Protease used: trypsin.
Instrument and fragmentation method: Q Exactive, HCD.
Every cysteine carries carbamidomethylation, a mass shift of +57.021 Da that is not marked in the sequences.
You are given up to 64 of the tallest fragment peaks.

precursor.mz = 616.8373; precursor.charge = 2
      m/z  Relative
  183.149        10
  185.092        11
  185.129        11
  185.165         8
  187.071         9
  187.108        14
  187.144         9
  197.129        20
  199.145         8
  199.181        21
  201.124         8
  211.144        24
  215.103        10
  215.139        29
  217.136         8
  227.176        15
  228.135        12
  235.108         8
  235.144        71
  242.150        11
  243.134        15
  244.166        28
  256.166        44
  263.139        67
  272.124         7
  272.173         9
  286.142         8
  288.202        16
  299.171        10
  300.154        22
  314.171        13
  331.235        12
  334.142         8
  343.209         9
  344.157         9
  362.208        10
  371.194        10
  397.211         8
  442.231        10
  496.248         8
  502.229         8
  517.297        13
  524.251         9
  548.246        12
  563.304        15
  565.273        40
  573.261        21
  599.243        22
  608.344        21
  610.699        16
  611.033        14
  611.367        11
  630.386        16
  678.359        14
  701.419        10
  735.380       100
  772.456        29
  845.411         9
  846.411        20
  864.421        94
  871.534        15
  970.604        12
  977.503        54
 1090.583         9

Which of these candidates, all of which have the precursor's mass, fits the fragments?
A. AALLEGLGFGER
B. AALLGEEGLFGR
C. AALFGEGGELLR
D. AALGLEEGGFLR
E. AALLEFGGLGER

AALLEGLGFGER, choice A.

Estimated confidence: 0.99
Fragment annotation: y5 565.273; y6 678.359; y7 735.380; y8 864.421; y9 977.503; y10 1090.583; b3 256.166; y3-NH3 344.157; y5-NH3 548.246; y8-H2O 846.411; int(GLG) 228.135; int(LEG) 300.154; int(FGE) 334.142